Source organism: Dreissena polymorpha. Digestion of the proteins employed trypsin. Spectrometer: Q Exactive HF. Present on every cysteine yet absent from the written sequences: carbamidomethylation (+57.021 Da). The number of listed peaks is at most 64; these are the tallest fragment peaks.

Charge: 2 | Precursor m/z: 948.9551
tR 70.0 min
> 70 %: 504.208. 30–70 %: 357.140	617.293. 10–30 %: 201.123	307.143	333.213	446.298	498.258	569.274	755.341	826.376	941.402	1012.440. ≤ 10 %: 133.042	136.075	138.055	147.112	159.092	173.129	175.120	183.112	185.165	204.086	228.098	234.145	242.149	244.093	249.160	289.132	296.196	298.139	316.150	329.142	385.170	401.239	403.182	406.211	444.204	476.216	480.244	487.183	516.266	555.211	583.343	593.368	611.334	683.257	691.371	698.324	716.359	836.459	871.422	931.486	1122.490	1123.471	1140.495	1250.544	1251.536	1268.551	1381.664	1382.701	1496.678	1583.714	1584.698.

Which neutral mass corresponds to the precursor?
Neutral mass: 1895.896 Da; formula: (m/z − 1.00728) × 2.

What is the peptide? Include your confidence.
LSISDLQQADAGEYVCK
Assignment confidence: 0.99

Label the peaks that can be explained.
C(cam) immonium (133.04) | Y immonium (136.08) | y1 (147.11) | a2 (173.13) | b2-H2O (183.11) | b2 (201.12) | internal-DAG (244.09) | y2-H2O (289.13) | b3-H2O (296.20) | internal-ISD-H2O (298.14) | y2 (307.14) | internal-ISD (316.15) | b4 (401.24) | internal-SISD (403.18) | y3 (406.21) | b5-H2O (498.26) | b5 (516.27) | y4 (569.27) | b6-H2O (611.33) | y6 (755.34) | y7 (826.38) | y8 (941.40) | y9 (1012.44) | y10-H2O (1122.49) | y10-NH3 (1123.47) | y10 (1140.50) | y11-H2O (1250.54) | y11-NH3 (1251.54) | y11 (1268.55) | y13 (1496.68)

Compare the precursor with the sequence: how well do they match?
The error is +1.1 ppm relative to the theoretical m/z of 948.9540.